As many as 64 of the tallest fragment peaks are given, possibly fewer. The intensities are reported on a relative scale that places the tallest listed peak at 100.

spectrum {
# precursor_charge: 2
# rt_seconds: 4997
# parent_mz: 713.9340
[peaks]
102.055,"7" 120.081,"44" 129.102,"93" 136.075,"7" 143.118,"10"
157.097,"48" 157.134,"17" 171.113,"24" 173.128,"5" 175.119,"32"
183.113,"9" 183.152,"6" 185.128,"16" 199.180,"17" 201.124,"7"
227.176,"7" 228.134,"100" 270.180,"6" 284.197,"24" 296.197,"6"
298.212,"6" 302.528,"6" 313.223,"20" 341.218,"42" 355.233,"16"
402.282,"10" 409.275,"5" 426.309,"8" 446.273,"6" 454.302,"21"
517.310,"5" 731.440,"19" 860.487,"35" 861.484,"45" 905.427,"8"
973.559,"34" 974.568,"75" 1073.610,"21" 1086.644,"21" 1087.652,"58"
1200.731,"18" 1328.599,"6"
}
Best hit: GVALLIETIDKVR - 0.99
Chemical formula: C64H115N17O19
Monoisotopic mass: 1425.8555 Da
Bonds covered: 9 of 12
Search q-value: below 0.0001
Measured neutral mass: 1425.853 Da
Residues the ladder does not order: G1-V2, T8-I9, K11-V12
Matched peaks: E immonium at 102.055, a2 at 129.102, int(VA-CO) at 143.118, b2 at 157.097, int(AL-CO) at 157.134, int(VA) at 171.113, y1 at 175.119, int(AL) at 185.128, int(LL-CO) at 199.180, int(LL) at 227.176, b3 at 228.134, int(VAL) at 284.197, int(ALL) at 298.212, a4 at 313.223, b4 at 341.218, y3 at 402.282, a5 at 426.309, b5 at 454.302, y4 at 517.310, y6 at 731.440, y7 at 860.487, y8 at 973.559, y9 at 1086.644

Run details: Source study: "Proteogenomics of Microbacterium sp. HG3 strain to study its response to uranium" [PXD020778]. Sample from Microbacterium sp. Recorded for this sample: strain: HG3. The digestion used trypsin. Acquisition was done on Q Exactive HF.